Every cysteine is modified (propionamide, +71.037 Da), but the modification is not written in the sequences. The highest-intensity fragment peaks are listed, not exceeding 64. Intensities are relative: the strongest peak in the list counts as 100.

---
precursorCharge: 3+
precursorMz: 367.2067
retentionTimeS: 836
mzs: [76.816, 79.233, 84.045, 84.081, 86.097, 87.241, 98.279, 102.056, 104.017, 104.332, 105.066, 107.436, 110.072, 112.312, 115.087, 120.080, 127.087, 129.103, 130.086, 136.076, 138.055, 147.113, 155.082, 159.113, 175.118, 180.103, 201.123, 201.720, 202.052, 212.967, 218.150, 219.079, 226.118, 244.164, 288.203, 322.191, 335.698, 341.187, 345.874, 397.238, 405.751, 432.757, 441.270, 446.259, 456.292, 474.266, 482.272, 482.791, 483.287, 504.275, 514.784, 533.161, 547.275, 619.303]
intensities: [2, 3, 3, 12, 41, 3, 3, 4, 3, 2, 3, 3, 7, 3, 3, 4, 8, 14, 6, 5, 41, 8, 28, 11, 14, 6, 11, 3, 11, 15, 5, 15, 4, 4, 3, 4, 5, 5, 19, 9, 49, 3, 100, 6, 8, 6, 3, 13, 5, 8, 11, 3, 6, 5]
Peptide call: AM(ox)APTRPLAR [0.95]
Modified residues: oxidation on M2
Calculated monoisotopic mass: 1098.5968 Da
Mass error: +1.3 ppm
Matched intensity: 52%
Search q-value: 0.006
Source protein: Ladinin 1 (LAD1, A0A3S5ZP82)
Residues: 225-234
Precursor neutral mass: 1098.598 Da
Assignments:
  175.118 y1 +R
  456.292 y4 +PLA
  405.751 y7(2+) +PTR
  441.270 y8(2+) +A
  514.784 y9(2+) +M(ox)
  219.079 b2 +AM(ox)
  397.238 y7-NH3(2+)
  432.757 y8-NH3(2+)
  155.082 b2-CH4SO
  226.118 b3-CH4SO
  345.874 precursor-CH4SO(3+)
  86.097 immonium L/I

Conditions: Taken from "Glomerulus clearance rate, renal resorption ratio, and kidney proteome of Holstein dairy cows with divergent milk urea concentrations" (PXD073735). The sample is from Bos taurus. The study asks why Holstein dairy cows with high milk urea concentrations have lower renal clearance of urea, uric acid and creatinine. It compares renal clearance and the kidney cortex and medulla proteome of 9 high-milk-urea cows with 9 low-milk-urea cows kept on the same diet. Peptides were generated by digestion with trypsin. Instrument for these spectra: Q Exactive HF.